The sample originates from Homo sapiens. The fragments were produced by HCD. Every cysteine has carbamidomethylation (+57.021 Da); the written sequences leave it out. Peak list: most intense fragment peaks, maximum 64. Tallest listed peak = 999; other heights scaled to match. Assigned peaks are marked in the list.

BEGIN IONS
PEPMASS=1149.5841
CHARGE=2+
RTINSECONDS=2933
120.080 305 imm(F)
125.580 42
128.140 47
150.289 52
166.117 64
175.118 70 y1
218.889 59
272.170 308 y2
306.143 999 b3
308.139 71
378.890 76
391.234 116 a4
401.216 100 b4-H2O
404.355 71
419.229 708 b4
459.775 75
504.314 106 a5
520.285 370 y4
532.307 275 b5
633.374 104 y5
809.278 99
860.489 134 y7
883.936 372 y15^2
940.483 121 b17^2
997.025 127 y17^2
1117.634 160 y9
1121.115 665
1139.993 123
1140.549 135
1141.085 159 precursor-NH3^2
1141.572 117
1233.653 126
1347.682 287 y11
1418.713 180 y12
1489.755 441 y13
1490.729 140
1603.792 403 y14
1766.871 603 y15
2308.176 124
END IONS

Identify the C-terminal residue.
Arginine [R].

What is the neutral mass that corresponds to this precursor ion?
The neutral mass is 2297.154 Da, from (m/z − 1.00728) × 2.

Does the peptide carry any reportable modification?
No, there is none to report.

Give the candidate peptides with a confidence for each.
SAFLIYNAADDKENLITFPR
Assignment confidence: high, 99%

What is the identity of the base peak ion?
Assignment for m/z 306.143: b3, i.e. the first 3 residues (SAF), charge 1+.

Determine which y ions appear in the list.
y1, y2, y4, y5, y7, y9, y11, y12, y13, y14, y15 and y17.

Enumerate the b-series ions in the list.
b3, b4, b5 and b17.

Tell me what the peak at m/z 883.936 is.
The ion observed at m/z 883.936 is y15^2. It represents the last 15 residues (YNAADDKENLITFPR), charge 2+.